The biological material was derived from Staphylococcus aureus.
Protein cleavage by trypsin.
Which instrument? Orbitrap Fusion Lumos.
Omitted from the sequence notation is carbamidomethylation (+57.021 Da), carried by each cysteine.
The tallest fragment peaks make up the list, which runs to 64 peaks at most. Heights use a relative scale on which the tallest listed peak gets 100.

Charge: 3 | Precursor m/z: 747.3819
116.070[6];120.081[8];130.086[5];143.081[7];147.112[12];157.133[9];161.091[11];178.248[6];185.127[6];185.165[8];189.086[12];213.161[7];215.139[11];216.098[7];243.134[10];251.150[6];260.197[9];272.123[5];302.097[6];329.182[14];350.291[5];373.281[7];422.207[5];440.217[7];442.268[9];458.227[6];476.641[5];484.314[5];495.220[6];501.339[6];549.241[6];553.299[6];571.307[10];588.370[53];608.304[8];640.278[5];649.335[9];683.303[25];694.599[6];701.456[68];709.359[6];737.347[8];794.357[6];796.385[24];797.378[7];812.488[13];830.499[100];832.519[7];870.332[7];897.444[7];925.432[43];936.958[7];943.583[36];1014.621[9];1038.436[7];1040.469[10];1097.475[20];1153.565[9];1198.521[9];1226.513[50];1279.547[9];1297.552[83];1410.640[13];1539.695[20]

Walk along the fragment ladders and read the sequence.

Precursor (3+) at m/z 747.3819: neutral mass 2239.124 Da.

y ions, from the C-terminus, starting at water plus a proton (19.018):
y1 147.112: +128.094 = K
y2 260.197: +113.085 = L/I
y3 373.281: +113.084 = L/I
y4 501.339: +128.058 = Q
y5 588.370: +87.031 = S
y6 701.456: +113.086 = L/I
y7 830.499: +129.043 = E
y8 943.583: +113.084 = L/I
y9 1014.621: +71.038 = A
Final y -> MH+: 1225.51 = an unread stretch

b series (read from the N-terminus; start 1.007, a proton):
b2 189.086: +188.079 = a gap that may be G + M, or S + T (this step gives no order)
b(n) 683.303: +494.217 = an unread stretch
b(n) 796.385: +113.082 = L/I
b(n) 925.432: +129.047 = E
b(n) 1097.475: +172.043 = a gap that may be D + G (this step gives no order)
b(n) 1226.513: +129.038 = E
b(n) 1297.552: +71.039 = A
b(n) 1410.640: +113.088 = L/I
b(n) 1539.695: +129.055 = E

These singly charged ions give only part of the sequence: (188.079 Da)(494.217 Da)LE(172.043 Da)EALELSQLLK. L = Leu or Ile.

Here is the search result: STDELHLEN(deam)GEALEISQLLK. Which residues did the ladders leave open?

- ST: calculated 188.080, observed 188.079
- DELH: calculated 494.213, observed 494.217
- N(deam)G: calculated 172.048, observed 172.043
The peptide's calculated mass is 2239.122 Da.

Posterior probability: 0.98
Peak identities:
- 130.086: y1-NH3
- 147.112: y1
- 157.133: int AL-CO
- 161.091: a2
- 185.127: int AL
- 189.086: b2
- 215.139: int EL-CO
- 216.098: int SQ
- 243.134: int EL
- 251.150: int LH
- 260.197: y2
- 302.097: int EN(deam)G
- 329.182: int ISQ
- 373.281: y3
- 442.268: int ISQL
- 458.227: int EISQ
- 484.314: y4-NH3
- 495.220: int DELH
- 501.339: y4
- 549.241: b10++
- 588.370: y5
- 640.278: b12-H2O++
- 683.303: b6
- 701.456: y6
- 796.385: b7
- 812.488: y7-H2O
- 830.499: y7
- 925.432: b8
- 943.583: y8
- 1014.621: y9
- 1097.475: b10
- 1198.521: a11
- 1226.513: b11
- 1279.547: b12-H2O
- 1297.552: b12
- 1410.640: b13
- 1539.695: b14